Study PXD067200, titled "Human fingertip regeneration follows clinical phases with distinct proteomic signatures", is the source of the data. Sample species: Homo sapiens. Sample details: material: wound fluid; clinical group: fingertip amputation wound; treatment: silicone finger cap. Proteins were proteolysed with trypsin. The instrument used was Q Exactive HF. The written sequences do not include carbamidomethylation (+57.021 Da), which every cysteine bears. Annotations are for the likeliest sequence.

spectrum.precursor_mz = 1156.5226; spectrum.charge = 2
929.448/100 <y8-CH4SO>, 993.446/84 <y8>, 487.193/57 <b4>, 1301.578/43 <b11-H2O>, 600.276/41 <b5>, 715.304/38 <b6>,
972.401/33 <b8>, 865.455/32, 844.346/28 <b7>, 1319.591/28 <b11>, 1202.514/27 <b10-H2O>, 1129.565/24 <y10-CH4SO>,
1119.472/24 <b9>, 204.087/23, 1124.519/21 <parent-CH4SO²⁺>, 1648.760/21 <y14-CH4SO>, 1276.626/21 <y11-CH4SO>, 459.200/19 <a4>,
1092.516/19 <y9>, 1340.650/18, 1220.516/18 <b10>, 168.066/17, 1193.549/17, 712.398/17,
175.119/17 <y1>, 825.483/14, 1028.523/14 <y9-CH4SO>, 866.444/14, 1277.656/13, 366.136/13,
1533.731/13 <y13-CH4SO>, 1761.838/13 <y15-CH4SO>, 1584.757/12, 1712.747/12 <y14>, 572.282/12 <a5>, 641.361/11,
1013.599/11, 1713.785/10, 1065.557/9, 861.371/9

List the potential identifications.
1. DSFHLDEQFTVPVEM(+15.99)M(+15.99)QAR, confident

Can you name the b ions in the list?
b4, b5, b6, b7, b8, b9, b10 and b11.